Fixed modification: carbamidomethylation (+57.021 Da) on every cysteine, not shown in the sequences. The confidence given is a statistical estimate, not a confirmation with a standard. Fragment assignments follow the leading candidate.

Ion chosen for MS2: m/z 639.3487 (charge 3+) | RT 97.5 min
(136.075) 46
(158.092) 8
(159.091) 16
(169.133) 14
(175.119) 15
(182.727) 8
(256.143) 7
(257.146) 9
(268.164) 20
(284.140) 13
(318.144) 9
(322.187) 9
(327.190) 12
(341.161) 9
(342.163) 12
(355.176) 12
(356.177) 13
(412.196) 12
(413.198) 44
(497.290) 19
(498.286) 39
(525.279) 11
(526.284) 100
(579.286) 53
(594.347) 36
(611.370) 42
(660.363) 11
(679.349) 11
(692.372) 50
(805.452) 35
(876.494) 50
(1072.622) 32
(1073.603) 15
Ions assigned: y1 +R 175.119 | y2 +F 322.187 | y4 +EQ 579.286 | y5 +L 692.372 | y6 +I 805.452 | y7 +A 876.494 | y9 +PV 1072.622 | y1-NH3 158.092 | b3-H2O 318.144 | b6-H2O 679.349 | PVA internal 268.164 | Y immonium 136.075
Interpretation: YTALTFFPVAILEQFR
Probability: 90%
Modifications: none
Elemental formula: C94H138N20O23
Calculated mass: 1915.0244 Da
Mass error: -0.1 ppm
Bond coverage: 7 of 15
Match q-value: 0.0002
Residues whose order the peaks leave open: Y1-F7, P8-V9, E13-Q14

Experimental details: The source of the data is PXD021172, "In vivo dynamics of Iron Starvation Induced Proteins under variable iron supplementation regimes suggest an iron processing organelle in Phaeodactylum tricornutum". The sample was prepared from Phaeodactylum tricornutum. Conditions of this sample: material: cells. Peptides were produced with trypsin as the protease. Recorded on Q Exactive Plus.